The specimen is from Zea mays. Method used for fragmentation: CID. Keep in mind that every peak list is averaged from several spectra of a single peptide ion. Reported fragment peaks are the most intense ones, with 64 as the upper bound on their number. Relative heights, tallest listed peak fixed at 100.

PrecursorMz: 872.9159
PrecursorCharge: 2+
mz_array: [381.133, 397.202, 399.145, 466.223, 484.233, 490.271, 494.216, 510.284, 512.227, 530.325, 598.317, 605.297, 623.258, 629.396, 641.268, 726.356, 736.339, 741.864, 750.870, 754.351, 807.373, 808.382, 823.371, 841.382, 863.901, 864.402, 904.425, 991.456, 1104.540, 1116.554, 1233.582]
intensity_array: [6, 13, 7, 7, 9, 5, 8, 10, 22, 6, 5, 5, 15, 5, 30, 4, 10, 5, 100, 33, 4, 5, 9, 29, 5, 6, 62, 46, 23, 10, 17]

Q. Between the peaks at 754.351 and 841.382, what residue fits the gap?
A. Measured gap 87.031 versus residue mass 87.032: a match to serine (S).

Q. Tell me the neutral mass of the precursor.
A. By the relation M = (m/z − 1.00728) × 2, M is 1743.817 Da.

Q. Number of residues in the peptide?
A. Residue count: 16.

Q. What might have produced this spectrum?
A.
1. EDPGLELSPAMDALMR, 99%

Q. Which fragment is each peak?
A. b4-H2O = 381.133, internal-PGLE = 397.202, b4 = 399.145, a5 = 484.233, y4 = 490.271, b5-H2O = 494.216, internal-PGLEL = 510.284, b5 = 512.227, y5 = 605.297, b6-H2O = 623.258, b6 = 641.268, a7 = 726.356, y6 = 736.339, y14-H2O²⁺ = 741.864, y14²⁺ = 750.870, b7 = 754.351, y7 = 807.373, y15²⁺ = 808.382, b8-H2O = 823.371, b8 = 841.382, precursor-H2O²⁺ = 863.901, precursor-H2O²⁺ M+1 = 864.402, y8 = 904.425, y9 = 991.456, y10 = 1104.540, y11 = 1233.582

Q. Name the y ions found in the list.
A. y4, y5, y6, y7, y8, y9, y10, y11, y14 and y15.

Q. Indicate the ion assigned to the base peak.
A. The peak at m/z 750.870 is the ion y14²⁺, which here means the last 14 residues (PGLELSPAMDALMR), charge 2+.